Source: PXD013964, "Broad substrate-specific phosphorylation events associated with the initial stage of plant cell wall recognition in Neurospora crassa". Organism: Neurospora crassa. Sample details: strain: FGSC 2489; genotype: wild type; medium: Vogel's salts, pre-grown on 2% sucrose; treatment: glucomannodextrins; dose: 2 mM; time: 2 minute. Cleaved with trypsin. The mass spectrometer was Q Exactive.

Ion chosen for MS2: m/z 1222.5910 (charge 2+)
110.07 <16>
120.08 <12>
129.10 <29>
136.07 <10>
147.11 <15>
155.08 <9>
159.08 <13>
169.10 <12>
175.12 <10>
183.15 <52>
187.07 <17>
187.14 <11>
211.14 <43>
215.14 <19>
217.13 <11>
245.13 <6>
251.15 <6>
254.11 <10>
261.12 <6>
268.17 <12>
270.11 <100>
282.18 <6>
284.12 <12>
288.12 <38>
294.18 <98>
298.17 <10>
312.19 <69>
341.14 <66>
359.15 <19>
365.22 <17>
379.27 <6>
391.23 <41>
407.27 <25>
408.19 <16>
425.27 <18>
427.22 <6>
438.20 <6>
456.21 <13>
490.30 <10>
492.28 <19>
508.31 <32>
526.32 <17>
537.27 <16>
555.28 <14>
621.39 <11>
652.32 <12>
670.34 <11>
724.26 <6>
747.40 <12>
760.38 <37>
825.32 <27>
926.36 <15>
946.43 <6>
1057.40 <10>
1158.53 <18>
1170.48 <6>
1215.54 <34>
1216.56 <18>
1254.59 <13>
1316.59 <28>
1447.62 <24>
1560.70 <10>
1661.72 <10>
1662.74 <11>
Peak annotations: 147.11 y1 +K; 294.18 y2 +F; 391.23 y3 +P; 492.28 y4 +T; 760.38 y6 +HM; 946.43 y8 +AD; 1158.53 y10 +PD; 1215.54 y11 +G; 1316.59 y12 +T; 1447.62 y13 +M; 1560.70 y14 +L; 187.07 b2 +DA; 288.12 b3 +T; 359.15 b4 +A; 456.21 b5 +P; 670.34 b7 +IT; 129.10 y1-18; 270.11 b3-18; 341.14 b4-18; 438.20 b5-18; 652.32 b7-18; 159.08 a2; 155.08 internal-GP; 169.10 internal-AP; 183.15 internal-PI-28; 187.14 internal-IT-28; 211.14 internal-PI; 215.14 internal-IT; 217.13 internal-PF-28; 245.13 internal-PF; 282.18 internal-API; 284.12 internal-PDA; 312.19 internal-PIT; 425.27 internal-PITI; 526.32 internal-PITIT; 110.07 Imm-H; 120.08 Imm-F
Peptide: DATAPITITLMTGPDADHMTPFK
Confidence: high, 99%
Molecular formula: C107H170N26O35S2 | Error: -3.6 ppm | Intensity explained: 74% | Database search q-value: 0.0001 | From protein: Anchored cell wall protein 2 (acw-2, Q7SGG5) | Position in protein: 40-62 | Protein's organism: Neurospora crassa